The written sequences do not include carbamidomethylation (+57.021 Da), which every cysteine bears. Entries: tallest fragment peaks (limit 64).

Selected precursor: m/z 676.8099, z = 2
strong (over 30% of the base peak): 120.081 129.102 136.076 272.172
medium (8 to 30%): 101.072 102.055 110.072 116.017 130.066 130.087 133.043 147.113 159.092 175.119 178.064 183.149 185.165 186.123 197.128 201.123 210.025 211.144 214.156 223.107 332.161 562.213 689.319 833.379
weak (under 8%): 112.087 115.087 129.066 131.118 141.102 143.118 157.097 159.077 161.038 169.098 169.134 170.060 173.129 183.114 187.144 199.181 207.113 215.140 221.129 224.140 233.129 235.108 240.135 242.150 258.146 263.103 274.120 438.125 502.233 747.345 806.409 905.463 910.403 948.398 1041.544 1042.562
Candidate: VGTFDPFSDDPR
Est. probability: 0.99
PTMs: none; Elemental formula: C60H85N15O21; Mass error: +0.6 ppm; Matched intensity: 35%; Organism: Elysia crispata; Measured neutral mass: 1351.605 Da; Order not shown by the fragments: V1-G2, P6-D10
Peak annotations:
| m/z | ion |
|---|---|
| 272.172 | y2 |
| 120.081 | immonium F |
| 129.102 | a2 |
| 175.119 | y1 |
| 833.379 | y7 |
| 562.213 | int(PFSDD) |
| 332.161 | int(PFS) |
| 240.135 | b3-H2O |
| 258.146 | b3 |
| 112.087 | immonium R-NH3 |
| 157.097 | b2 |
| 948.398 | y8 |

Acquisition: Species: Elysia crispata. Conditions of this sample: material: mucus; time: adult. Enzyme: trypsin. Tandem mass spectra were obtained on Q Exactive by means of HCD fragmentation.